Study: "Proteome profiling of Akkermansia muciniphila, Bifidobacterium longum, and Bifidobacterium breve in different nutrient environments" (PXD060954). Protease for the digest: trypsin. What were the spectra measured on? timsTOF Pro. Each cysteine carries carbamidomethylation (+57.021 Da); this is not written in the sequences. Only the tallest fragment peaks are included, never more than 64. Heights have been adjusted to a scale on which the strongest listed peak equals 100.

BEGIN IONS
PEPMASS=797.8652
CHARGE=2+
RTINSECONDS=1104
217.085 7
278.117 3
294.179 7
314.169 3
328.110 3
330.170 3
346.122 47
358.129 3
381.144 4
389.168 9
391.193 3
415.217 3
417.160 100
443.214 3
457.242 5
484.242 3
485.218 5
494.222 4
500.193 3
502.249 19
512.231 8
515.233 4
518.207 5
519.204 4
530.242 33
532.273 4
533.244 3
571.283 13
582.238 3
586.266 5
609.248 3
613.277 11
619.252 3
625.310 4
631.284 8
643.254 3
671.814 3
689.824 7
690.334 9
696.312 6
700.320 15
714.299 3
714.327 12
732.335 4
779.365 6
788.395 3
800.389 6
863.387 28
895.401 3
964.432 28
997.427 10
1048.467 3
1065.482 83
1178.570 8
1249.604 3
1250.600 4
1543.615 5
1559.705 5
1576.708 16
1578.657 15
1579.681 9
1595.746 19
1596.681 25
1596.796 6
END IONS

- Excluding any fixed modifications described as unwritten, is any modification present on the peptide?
  No reportable modification.

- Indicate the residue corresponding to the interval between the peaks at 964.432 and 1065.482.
  It works out to 101.050, which fits threonine (T) (residue mass 101.048).

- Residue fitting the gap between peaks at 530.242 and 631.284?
  The two peaks differ by 101.042; this matches threonine (T), residue mass 101.048.

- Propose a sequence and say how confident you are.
  SEEAITTYENYFK, probability 99%

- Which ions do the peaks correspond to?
  y2 294.179 | internal EAI 314.169 | b3-18 328.110 | b3 346.122 | internal EAIT 415.217 | b4 417.160 | internal EEAI 443.214 | y3 457.242 | a5 502.249 | b5-18 512.231 | b5 530.242 | y8^2+ 533.244 | y4 571.283 | b6-18 613.277 | y10^2+ 625.310 | b6 631.284 | y11^2+ 689.824 | y5 700.320 | b7-18 714.327 | b7 732.335 | y6 863.387 | b8 895.401 | y7 964.432 | y8-17 1048.467 | y8 1065.482 | y9 1178.570 | y10 1249.604 | y10 isotope 1250.600

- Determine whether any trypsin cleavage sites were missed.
  None.

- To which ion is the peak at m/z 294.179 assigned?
  m/z 294.179 is y2: the last 2 residues (FK), charge 1+.

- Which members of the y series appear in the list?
  y2, y3, y4, y5, y6, y7, y8, y9, y10 and y11.